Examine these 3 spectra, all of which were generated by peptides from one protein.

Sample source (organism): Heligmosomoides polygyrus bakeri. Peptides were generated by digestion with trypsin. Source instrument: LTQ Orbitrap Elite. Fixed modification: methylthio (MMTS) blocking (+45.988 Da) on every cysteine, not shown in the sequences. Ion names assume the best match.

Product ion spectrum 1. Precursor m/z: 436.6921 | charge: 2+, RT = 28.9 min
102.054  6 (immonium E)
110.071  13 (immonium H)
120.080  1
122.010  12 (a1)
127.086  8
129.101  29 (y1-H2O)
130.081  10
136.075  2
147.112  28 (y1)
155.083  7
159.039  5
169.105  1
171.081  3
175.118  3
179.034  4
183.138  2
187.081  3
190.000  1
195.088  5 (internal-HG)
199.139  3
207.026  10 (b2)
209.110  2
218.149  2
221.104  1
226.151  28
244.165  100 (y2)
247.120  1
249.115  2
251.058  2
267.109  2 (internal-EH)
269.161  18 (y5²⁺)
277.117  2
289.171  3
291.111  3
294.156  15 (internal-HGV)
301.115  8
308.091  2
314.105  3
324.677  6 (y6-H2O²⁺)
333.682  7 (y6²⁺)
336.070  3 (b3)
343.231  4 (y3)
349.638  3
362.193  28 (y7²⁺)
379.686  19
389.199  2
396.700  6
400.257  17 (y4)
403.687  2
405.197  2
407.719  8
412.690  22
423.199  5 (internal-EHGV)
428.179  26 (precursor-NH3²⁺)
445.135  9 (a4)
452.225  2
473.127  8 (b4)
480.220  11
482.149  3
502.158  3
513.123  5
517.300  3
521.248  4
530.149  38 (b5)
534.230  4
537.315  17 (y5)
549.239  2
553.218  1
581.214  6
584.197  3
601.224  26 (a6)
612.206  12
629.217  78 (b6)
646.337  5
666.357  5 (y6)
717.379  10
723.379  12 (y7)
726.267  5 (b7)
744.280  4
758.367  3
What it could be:
1. CGEHGVPK (99%)

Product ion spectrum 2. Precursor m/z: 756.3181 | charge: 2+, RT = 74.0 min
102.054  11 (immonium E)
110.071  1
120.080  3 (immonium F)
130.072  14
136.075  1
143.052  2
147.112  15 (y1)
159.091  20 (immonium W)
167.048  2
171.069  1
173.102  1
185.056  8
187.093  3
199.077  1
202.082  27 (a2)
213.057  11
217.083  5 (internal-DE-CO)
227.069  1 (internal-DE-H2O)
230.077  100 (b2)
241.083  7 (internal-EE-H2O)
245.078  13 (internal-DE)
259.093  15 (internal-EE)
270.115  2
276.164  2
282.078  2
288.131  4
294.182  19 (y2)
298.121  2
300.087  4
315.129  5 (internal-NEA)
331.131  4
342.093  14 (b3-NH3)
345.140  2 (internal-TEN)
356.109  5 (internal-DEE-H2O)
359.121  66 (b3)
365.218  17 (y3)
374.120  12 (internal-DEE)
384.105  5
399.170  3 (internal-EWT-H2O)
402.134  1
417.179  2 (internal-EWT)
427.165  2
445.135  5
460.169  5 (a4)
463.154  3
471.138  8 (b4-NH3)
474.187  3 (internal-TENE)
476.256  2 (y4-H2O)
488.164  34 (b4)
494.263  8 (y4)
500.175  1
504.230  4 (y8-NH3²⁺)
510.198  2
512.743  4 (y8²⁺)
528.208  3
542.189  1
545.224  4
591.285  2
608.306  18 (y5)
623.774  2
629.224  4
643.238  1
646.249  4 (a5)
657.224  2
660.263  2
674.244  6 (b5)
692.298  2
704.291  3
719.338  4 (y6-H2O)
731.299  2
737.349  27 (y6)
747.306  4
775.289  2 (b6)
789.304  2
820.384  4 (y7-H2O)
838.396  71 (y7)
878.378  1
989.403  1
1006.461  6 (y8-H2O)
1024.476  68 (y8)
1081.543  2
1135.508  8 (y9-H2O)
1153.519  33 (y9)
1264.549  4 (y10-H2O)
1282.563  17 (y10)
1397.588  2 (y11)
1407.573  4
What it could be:
1. NDEEWTENEAFK (99%)

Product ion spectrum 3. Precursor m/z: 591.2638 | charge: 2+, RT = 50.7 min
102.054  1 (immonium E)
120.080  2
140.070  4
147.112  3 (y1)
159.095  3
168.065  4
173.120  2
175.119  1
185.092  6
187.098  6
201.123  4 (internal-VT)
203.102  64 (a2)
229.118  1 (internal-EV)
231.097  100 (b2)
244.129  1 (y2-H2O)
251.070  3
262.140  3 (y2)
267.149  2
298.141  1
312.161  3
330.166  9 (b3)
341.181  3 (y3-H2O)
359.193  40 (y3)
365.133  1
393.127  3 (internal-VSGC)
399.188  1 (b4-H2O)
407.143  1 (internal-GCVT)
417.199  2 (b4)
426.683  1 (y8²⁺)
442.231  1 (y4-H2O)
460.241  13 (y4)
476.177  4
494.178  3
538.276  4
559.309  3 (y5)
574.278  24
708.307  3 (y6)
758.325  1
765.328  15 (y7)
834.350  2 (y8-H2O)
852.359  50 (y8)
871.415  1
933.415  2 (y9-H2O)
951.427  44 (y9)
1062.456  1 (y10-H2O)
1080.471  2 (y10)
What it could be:
1. TEVSGCVTPDK (99%)

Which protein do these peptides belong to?
CVNH domain-containing protein (HPBE_LOCUS6989, A0A3P7X8M9).

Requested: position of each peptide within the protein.
NDEEWTENEAFK (25-36), TEVSGCVTPDK (49-59), CGEHGVPK (114-121).

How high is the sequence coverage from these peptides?
Sequence coverage: 31/184 residues, 17%.